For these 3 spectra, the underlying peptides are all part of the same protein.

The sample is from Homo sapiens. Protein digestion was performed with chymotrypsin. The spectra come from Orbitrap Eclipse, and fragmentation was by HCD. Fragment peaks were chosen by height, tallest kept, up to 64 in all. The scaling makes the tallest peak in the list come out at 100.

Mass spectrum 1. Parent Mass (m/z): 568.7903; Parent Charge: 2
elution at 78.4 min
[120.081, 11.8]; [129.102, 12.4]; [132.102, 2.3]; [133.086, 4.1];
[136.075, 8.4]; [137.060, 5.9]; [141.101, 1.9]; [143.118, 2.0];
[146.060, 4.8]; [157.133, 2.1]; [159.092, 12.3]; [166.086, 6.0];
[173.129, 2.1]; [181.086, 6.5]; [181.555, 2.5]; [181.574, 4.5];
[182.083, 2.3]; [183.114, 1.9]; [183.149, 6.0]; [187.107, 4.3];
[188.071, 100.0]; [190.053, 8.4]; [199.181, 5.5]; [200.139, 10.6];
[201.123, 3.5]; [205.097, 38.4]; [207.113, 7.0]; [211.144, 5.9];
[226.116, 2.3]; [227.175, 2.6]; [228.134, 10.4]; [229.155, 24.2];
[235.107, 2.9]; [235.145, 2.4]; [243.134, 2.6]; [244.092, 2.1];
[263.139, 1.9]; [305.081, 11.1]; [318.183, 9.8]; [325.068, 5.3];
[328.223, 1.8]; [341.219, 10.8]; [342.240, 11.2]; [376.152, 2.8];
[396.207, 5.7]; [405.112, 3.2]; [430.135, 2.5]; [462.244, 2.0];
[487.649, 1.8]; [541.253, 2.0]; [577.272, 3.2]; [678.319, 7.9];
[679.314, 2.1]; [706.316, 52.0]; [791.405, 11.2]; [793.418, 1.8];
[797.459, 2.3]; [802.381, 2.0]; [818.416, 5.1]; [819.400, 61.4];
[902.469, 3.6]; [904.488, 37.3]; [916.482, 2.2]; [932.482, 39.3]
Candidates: {"SFARDEIIW": "99%"}
Marked peaks: 205.097 is y1; 318.183 is y2; 902.469 is y7; 235.107 is b2; 462.244 is b4; 577.272 is b5; 706.316 is b6; 819.400 is b7; 932.482 is b8; 802.381 is b7-NH3; 207.113 is a2; 678.319 is a6; 791.405 is a7; 904.488 is a8; 120.081 is imm F; 159.092 is imm W

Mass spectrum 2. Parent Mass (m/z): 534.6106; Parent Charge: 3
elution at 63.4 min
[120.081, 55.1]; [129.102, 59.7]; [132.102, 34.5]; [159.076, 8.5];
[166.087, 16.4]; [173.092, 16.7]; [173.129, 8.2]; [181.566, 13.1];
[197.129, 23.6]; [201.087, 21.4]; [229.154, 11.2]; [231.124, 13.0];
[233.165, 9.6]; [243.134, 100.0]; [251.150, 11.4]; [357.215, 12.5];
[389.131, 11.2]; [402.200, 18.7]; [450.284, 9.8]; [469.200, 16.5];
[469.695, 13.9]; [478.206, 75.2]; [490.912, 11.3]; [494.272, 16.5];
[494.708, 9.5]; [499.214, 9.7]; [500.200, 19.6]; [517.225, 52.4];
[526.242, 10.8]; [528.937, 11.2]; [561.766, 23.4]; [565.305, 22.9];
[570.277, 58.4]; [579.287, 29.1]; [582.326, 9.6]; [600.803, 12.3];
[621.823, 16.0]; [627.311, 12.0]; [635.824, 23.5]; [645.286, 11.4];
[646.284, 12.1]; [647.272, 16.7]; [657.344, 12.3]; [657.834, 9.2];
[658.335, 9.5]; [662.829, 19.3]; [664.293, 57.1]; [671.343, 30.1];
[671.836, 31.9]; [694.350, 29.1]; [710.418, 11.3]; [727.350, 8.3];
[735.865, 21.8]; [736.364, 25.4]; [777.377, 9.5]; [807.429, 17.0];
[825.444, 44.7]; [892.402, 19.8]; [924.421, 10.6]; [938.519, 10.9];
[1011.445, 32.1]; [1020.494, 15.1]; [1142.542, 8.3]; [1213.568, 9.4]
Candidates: {"KSADDFIDKHIAEL": "99%"}
Marked peaks: 132.102 is y1; 582.326 is y5; 710.418 is y6; 825.444 is y7; 938.519 is y8; 658.335 is y11++; 402.200 is b4; 517.225 is b5; 664.293 is b6; 777.377 is b7; 892.402 is b8; 1020.494 is b9; 579.287 is b10++; 635.824 is b11++; 671.343 is b12++; 735.865 is b13++; 243.134 is y2-H2O; 807.429 is y7-H2O; 499.214 is b5-H2O; 500.200 is b5-NH3; 646.284 is b6-H2O; 647.272 is b6-NH3; 570.277 is b10-H2O++; 627.311 is b11-NH3++; 662.829 is b12-NH3++; 727.350 is b13-NH3++; 528.937 is parent-NH3+++; 159.076 is SA internal; 173.092 is AE-CO internal; 201.087 is AE internal; 251.150 is HI internal; 357.215 is IDK internal; 389.131 is SADD internal; 450.284 is KHIA internal; 494.272 is IDKH internal; 120.081 is imm F; 736.364 is b13++ isotope

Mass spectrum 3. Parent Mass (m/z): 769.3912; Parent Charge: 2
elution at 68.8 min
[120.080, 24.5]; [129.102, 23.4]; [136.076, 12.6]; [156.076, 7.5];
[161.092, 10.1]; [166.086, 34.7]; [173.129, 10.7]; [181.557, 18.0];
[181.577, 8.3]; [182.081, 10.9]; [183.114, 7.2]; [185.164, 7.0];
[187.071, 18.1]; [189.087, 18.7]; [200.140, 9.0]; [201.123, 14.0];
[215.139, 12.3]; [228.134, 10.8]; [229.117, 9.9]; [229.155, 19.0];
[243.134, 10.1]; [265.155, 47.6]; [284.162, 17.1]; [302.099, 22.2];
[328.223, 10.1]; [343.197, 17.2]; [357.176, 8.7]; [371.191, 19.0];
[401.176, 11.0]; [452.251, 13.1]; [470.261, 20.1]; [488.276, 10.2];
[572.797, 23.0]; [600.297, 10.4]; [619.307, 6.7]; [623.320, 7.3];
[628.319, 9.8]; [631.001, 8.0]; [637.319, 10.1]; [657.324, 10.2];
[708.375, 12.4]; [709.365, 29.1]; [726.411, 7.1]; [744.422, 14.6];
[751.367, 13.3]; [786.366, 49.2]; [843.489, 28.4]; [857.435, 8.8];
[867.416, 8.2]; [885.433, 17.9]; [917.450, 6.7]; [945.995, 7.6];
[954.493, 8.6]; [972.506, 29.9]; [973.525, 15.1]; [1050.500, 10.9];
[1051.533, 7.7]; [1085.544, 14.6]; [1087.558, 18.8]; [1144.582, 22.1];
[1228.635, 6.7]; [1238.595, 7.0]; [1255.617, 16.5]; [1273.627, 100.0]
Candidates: {"TSLSVKQVEDGEVF": "99%"}
Marked peaks: 166.086 is y1; 265.155 is y2; 1050.500 is y9; 189.087 is b2; 488.276 is b5; 744.422 is b7; 843.489 is b8; 1087.558 is b10; 1144.582 is b11; 572.797 is b11++; 1273.627 is b12; 637.319 is b12++; 284.162 is b3-H2O; 371.191 is b4-H2O; 470.261 is b5-H2O; 726.411 is b7-H2O; 1255.617 is b12-H2O; 628.319 is b12-H2O++; 161.092 is a2; 173.129 is SL-CO internal; 183.114 is SL-H2O internal; 187.071 is GE internal; 200.140 is QV-CO internal; 201.123 is SL internal; 228.134 is QV internal; 229.117 is VE internal; 302.099 is EDG internal; 357.176 is QVE internal; 120.080 is imm F

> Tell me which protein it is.
Nck-associated protein 1 (NCKAP1, Q9Y2A7).

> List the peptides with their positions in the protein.
SFARDEIIW (376-384), KSADDFIDKHIAEL (395-408), TSLSVKQVEDGEVF (468-481).

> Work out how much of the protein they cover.
The covered part amounts to 37 of 1128 residues (3%).